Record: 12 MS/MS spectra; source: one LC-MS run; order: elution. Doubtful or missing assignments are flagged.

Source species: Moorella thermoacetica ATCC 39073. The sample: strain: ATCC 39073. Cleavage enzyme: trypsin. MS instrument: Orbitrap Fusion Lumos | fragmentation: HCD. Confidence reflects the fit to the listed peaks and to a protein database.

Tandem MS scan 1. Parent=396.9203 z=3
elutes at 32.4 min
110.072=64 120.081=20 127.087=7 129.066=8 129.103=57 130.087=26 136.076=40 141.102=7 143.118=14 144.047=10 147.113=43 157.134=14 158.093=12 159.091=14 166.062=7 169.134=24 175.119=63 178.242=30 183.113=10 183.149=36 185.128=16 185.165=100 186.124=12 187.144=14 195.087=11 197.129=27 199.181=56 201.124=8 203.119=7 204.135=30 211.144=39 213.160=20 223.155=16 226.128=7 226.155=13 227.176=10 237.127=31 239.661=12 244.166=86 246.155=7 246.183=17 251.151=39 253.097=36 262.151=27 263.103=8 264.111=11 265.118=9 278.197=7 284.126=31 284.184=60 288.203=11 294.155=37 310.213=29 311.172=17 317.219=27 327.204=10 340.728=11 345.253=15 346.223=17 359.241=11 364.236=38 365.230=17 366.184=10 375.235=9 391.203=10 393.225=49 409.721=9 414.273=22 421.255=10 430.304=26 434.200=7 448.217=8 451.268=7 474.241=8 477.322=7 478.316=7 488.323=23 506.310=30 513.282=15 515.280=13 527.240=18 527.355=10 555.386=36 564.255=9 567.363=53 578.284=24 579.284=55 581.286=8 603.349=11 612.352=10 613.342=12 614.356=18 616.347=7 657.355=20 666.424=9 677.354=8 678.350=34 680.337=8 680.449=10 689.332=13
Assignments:
147.113  y1 +K
246.183  y2 +V
345.253  y3 +V
555.386  y5 +PI
278.197  y5++
294.155  b3 +VHG
393.225  b4 +V
506.310  b5 +I
129.103  y1-H2O
130.087  y1-NH3
666.424  y6-NH3
365.230  a4
478.316  a5
110.072  immonium H
Potential peptides:
  VHGVIQPIVVK - almost certain
Backbone bonds with an ion: 7 of 10
Measured neutral mass: 1187.739 Da
Order not fixed by the main ion series: V1-G3, P7-I8

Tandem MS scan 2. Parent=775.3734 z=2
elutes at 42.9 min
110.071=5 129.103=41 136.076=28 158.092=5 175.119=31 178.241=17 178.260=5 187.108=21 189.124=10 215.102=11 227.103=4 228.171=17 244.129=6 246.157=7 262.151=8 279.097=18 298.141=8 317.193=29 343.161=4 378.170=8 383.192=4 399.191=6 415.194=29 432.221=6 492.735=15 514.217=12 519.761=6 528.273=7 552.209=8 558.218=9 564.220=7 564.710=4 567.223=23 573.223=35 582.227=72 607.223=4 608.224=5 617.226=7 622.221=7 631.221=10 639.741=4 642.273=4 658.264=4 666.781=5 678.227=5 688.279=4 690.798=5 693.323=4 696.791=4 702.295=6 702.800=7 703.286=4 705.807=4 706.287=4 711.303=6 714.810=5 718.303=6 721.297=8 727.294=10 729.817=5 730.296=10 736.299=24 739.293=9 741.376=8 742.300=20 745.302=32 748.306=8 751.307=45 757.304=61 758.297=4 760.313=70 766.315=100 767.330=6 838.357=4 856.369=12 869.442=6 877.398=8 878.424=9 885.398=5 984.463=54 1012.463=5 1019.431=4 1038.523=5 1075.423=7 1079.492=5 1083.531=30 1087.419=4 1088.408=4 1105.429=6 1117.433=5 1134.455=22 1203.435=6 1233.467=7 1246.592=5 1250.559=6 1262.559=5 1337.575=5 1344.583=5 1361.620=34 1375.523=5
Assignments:
189.124  y2 +VA
228.171  b2 +VK
741.376  b7
869.442  b8 +Q
984.463  b9 +D
492.735  b9++
1083.531  b10 +V
1246.592  b11 +Y
1361.620  b12 +D
1344.583  b12-NH3
136.076  immonium Y
Potential peptides:
  VKPEATDQDVYDVA - almost certain
Backbone bonds with an ion: 7 of 13
Measured neutral mass: 1548.732 Da
Order not fixed by the main ion series: V1-K2, P3-D7, V13-A14

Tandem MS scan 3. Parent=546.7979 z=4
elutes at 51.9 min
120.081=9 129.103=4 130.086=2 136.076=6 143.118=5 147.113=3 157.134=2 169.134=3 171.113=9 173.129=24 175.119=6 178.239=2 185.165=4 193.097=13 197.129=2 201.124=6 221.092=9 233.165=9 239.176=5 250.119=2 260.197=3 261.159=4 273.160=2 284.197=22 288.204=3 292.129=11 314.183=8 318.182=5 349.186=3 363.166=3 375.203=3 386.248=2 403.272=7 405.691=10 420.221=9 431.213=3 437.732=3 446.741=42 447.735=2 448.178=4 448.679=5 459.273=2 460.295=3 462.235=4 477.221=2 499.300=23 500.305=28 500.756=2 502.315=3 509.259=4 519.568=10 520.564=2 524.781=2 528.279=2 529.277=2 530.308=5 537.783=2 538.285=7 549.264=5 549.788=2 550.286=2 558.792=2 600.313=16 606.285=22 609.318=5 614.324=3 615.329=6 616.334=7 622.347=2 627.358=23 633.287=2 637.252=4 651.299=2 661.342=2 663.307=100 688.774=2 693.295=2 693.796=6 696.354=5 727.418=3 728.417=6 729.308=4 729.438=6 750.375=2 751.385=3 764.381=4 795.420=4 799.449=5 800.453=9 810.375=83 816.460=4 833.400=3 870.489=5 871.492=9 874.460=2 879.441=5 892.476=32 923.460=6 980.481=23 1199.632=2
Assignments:
175.119  y1 +R
288.204  y2 +L
459.273  y4 +GN
530.308  y5 +A
627.358  y6 +P
314.183  y6++
509.259  b10++
558.792  b11++ +V
609.318  b12++ +T
549.788  b11-H2O++
600.313  b12-H2O++
157.134  a2
550.286  b11-H2O++ isotope
Potential peptides:
  ALLGHHTGETVTIQVPAGNLR - more likely than not
Measured neutral mass: 2183.162 Da

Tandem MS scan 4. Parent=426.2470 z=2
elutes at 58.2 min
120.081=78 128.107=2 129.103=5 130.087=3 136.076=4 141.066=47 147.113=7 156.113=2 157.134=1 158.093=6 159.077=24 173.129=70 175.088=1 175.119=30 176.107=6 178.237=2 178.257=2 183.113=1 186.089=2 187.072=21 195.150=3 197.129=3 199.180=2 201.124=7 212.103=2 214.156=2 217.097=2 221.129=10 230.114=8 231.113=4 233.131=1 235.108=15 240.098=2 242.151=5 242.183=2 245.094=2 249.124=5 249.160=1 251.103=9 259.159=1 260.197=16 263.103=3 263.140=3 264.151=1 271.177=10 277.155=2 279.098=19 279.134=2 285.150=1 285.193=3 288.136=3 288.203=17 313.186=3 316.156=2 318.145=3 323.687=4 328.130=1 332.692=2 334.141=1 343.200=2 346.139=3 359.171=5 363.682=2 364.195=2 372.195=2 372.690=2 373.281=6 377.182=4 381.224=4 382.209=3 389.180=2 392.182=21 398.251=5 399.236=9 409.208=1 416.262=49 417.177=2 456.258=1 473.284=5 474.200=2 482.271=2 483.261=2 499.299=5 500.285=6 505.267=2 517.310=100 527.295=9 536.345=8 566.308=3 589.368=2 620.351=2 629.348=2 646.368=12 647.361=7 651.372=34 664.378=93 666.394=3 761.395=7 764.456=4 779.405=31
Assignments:
147.113  y1 +K
260.197  y2 +L
373.281  y3 +L
536.345  y4 +Y
651.372  y5 +D
764.456  y6 +L
201.124  b2 +SL
129.103  y1-H2O
130.087  y1-NH3
183.113  b2-H2O
173.129  a2
136.076  immonium Y
Potential peptides:
  SLDYLLK - highly likely
Backbone bonds with an ion: 6 of 6
Measured neutral mass: 850.479 Da
Order not fixed by the main ion series: none

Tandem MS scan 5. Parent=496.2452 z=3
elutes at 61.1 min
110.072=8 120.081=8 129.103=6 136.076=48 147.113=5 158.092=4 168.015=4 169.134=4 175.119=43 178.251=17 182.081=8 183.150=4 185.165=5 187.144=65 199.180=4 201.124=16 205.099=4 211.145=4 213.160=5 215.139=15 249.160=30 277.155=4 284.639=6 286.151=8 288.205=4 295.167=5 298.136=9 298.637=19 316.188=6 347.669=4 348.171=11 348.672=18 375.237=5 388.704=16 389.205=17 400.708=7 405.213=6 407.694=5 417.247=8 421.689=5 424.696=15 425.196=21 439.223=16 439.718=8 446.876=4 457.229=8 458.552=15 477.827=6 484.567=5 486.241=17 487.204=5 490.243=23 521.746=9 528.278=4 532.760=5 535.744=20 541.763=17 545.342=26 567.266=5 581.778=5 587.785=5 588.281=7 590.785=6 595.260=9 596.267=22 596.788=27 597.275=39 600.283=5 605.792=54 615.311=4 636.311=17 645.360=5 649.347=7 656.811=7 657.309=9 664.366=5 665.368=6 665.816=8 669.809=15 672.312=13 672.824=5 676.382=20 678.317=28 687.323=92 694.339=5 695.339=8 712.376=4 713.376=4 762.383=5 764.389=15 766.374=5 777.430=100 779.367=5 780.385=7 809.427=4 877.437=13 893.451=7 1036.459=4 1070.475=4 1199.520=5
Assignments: -
Potential peptides: unidentified
Measured neutral mass: 1485.714 Da

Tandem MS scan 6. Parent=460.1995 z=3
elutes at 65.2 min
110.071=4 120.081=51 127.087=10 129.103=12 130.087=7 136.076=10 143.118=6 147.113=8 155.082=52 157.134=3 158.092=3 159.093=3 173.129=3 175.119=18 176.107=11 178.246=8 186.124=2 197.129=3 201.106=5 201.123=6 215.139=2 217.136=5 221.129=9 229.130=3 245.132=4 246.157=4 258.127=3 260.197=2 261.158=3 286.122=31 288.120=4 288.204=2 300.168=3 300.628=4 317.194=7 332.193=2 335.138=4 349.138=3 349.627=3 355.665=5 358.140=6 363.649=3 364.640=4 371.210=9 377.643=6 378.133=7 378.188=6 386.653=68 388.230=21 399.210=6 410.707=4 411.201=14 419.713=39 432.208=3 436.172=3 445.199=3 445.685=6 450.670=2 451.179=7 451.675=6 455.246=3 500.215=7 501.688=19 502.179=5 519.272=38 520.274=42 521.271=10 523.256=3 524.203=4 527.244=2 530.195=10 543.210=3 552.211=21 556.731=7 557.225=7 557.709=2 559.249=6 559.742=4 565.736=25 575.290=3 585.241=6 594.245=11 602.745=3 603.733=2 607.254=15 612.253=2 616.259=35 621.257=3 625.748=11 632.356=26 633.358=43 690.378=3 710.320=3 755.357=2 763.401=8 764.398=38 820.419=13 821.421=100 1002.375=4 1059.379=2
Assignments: -
Potential peptides: no peptide assigned
Measured neutral mass: 1377.577 Da

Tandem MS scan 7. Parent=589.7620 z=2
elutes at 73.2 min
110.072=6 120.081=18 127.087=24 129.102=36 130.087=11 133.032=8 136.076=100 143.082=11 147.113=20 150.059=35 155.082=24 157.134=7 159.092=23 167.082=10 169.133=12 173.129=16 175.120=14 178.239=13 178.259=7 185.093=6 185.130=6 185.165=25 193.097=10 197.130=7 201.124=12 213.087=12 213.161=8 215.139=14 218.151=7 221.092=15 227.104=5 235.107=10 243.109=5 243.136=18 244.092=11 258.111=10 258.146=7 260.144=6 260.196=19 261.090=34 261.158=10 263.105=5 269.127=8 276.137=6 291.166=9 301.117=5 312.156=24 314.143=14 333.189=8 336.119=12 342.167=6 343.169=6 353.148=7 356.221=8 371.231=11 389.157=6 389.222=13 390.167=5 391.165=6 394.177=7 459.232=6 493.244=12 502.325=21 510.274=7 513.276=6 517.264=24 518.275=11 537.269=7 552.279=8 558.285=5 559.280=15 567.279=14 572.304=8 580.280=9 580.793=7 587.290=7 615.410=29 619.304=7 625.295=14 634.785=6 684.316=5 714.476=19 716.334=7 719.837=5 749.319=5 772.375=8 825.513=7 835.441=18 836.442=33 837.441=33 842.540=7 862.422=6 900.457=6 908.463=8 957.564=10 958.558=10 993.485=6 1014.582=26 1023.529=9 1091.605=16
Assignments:
150.059  y1 +M
143.082  b2 +AA
314.143  b4 +GN
510.274  b6 +PV
625.295  b7 +D
772.375  b8 +F
261.090  y2-H2O
389.157  y3-H2O
394.177  b5-NH3
493.244  b6-NH3
120.081  immonium F
Potential peptides:
  AAGNPVDFQEM - more likely than not
Measured neutral mass: 1177.509 Da

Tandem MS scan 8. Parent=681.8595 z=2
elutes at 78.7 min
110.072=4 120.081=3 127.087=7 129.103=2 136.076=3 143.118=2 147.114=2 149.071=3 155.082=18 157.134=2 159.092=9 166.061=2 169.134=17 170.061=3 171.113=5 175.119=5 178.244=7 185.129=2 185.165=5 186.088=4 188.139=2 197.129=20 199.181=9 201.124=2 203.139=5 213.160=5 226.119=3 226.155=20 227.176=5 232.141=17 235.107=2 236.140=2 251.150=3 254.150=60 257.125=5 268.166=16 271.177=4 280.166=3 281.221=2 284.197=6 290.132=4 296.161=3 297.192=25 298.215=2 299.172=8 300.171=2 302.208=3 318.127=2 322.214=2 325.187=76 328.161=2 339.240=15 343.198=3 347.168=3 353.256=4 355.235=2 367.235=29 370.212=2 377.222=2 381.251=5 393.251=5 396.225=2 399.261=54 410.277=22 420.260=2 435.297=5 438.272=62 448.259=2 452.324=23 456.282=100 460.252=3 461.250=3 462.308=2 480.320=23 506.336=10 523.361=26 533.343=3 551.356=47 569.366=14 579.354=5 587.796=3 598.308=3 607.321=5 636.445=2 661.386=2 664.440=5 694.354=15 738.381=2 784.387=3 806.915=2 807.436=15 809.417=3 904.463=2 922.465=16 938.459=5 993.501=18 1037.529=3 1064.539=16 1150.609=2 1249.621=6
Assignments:
175.119  y1 +R
232.141  y2 +G
347.168  y3 +D
460.252  y4 +L
607.321  y5 +F
694.354  y6 +S
807.436  y7 +L
922.465  y8 +D
993.501  y9 +A
1064.539  y10 +A
1249.621  y12 +GQ
171.113  b2 +IG
299.172  b3 +Q
370.212  b4 +A
587.796  y11-H2O++
738.381  b8-H2O
143.118  a2
271.177  a3
120.081  immonium F
Potential peptides:
  IGQAADLSFLDGR - highly likely
Backbone bonds with an ion: 12 of 12
Measured neutral mass: 1361.704 Da
Order not fixed by the main ion series: none

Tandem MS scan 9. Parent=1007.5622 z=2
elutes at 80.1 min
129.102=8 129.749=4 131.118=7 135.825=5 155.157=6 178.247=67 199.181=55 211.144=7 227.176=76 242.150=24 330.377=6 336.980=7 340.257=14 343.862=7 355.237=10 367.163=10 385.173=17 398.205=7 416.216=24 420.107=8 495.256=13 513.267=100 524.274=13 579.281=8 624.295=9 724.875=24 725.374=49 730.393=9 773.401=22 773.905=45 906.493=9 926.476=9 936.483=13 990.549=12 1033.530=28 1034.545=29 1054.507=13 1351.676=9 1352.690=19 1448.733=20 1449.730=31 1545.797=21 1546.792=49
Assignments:
416.216  y4
513.267  y5 +P
1054.507  y10
1351.676  y13 +PSL
1448.733  y14 +P
724.875  y14++
1545.797  y15 +P
773.401  y15++
227.176  b2 +LI
340.257  b3 +I
129.102  y1-H2O
398.205  y4-H2O
495.256  y5-H2O
624.295  y6-NH3
199.181  a2
242.150  IQ internal
355.237  IIQ internal
367.163  PPGD internal
524.274  PPSLE internal
725.374  y14++ isotope
773.905  y15++ isotope
1352.690  y13 isotope
1449.730  y14 isotope
1546.792  y15 isotope
Potential peptides:
  LIIQPPPSLEGNIQPPGDK as its M+1 isotope - highly likely
Backbone bonds with an ion: 8 of 18
Measured neutral mass: 2013.110 Da (M+1 peak)
Order not fixed by the main ion series: P7-L9, E10-Q14, P16-K19

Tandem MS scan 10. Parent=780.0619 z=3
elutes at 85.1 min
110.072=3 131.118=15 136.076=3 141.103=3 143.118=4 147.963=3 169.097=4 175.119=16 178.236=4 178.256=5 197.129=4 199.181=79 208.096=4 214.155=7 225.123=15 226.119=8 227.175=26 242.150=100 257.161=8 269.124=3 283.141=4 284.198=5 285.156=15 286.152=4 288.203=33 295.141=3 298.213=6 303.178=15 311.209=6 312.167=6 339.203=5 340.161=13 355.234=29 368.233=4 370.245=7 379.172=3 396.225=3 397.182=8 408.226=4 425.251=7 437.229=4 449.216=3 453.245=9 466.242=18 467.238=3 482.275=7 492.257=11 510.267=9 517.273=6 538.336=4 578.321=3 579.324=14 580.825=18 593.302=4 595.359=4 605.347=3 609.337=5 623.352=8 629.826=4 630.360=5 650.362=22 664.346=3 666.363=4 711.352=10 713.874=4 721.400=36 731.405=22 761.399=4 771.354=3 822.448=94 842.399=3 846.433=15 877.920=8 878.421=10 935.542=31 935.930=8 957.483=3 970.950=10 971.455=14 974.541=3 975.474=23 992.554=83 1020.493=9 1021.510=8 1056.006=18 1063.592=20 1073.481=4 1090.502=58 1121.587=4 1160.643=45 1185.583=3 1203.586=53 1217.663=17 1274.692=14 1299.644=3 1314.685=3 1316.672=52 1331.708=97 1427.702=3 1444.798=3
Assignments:
175.119  y1 +R
664.346  y5
761.399  y6 +P
711.352  y12++
842.399  y14++ +FD
877.920  y15++ +A
970.950  y17++ +AD
1020.493  y18++ +V
1056.006  y19++ +A
227.175  b2 +II
298.213  b3 +A
199.181  a2
136.076  immonium Y
878.421  y15++ isotope
971.455  y17++ isotope
Potential peptides:
  IIAVADAFDAMTSNRPYQPTR as its M+1 isotope - highly likely
Backbone bonds with an ion: 9 of 20
Measured neutral mass: 2337.164 Da (M+1 peak)
Order not fixed by the main ion series: A5-D6, F8-D9, A10-R15, Y17-T20

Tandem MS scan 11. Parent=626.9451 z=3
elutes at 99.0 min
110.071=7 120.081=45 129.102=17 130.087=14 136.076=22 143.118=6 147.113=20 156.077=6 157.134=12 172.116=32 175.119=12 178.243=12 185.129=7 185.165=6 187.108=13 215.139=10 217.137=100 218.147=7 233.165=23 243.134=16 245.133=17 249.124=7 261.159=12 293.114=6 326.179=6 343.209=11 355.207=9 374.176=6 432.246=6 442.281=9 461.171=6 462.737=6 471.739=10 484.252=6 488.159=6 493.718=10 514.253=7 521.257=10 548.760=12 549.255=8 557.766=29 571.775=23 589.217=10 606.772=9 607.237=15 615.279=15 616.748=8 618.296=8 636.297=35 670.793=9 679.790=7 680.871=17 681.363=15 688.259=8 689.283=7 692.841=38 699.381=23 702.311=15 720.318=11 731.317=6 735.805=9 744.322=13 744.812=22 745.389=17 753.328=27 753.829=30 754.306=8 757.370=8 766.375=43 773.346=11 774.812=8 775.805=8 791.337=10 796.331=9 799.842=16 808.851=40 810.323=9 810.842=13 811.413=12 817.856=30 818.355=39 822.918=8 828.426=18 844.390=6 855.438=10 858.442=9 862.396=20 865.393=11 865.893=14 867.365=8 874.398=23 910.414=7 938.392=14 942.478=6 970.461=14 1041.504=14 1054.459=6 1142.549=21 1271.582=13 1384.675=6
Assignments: -
Potential peptides: no confident match
Measured neutral mass: 1877.813 Da

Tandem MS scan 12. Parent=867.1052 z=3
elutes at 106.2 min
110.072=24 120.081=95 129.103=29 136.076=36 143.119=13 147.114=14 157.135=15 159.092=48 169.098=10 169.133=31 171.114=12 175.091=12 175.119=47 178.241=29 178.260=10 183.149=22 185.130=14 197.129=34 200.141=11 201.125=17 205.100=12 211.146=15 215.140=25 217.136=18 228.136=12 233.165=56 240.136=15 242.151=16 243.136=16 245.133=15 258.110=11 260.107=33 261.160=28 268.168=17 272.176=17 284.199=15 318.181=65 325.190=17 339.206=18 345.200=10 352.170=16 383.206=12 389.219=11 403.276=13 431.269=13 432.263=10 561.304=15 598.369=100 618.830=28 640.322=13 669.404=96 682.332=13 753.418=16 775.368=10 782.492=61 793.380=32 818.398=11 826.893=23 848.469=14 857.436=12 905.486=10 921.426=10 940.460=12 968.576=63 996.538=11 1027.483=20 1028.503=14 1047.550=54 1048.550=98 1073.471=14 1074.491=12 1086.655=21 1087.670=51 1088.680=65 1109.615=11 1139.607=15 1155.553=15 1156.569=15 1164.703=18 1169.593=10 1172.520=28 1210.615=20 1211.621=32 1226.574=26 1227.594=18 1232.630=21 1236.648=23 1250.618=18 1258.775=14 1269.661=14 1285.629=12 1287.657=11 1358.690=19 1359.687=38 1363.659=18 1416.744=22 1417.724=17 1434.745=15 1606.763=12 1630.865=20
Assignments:
175.119  y1 +R
793.380  y7
940.460  y8 +F
1027.483  y9 +S
1155.553  y10 +Q
1226.574  y11 +A
1363.659  y12 +H
682.332  y12++
775.368  y13++ +W
1606.763  y14 +G
261.160  b2 +IF
318.181  b3 +G
431.269  b4 +L
233.165  a2
403.276  a4
242.151  GLA internal
389.219  FGLA internal
110.072  immonium H
120.081  immonium F
136.076  immonium Y
159.092  immonium W
Potential peptides:
  IFGLAAALYAGWHAQSFPSFGTER as its M+2 isotope - almost certain
Backbone bonds with an ion: 12 of 23
Measured neutral mass: 2598.294 Da (M+2 peak)
Order not fixed by the main ion series: I1-F2, A5-A10, P18-E23